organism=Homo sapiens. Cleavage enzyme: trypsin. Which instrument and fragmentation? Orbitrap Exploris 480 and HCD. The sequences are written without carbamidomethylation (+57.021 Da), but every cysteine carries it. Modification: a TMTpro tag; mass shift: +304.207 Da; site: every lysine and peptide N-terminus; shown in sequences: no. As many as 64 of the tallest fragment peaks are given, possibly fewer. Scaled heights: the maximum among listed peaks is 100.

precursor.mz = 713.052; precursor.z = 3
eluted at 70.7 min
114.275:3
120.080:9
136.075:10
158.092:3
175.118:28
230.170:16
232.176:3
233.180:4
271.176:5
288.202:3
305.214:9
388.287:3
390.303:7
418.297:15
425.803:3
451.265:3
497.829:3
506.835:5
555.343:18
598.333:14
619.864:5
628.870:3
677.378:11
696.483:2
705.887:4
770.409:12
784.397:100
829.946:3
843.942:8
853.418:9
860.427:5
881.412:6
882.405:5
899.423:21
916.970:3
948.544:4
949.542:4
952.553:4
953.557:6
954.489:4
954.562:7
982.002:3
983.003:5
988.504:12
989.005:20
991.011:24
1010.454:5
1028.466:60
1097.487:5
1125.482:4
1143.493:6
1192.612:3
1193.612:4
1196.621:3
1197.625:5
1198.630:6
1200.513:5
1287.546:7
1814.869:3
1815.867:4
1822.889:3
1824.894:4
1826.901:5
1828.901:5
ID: IKSGN(deam)EN(deam)GEFYLR - 99%
Modifications: deamidation on N5 and deamidation on N7 | Share of listed intensity explained: 67% | Cleavages seen: 12 of 12 | Protein match: EGF-containing fibulin-like extracellular matrix protein 1 (EFEMP1, Q12805) | Residues: 428-440
Explained peaks: 120.080: immonium F | 136.075: immonium Y | 158.092: y1-17 | 175.118: y1 | 271.176: y2-17 | 288.202: y2 | 305.214: whole tag | 390.303: a1 | 418.297: b1 | 425.803: b2(2+) | 451.265: y3 | 497.829: b4(2+) | 555.343: b5(2+) | 598.333: y4 | 619.864: b6(2+) | 677.378: b7(2+) | 705.887: b8(2+) | 770.409: b9(2+) | 784.397: y6 | 843.942: b10(2+) | 860.427: y12(2+) | 881.412: y7-18 | 882.405: y7-17 | 899.423: y7 | 1010.454: y8-18 | 1028.466: y8 | 1125.482: y9-18 | 1143.493: y9 | 1200.513: y10 | 1287.546: y11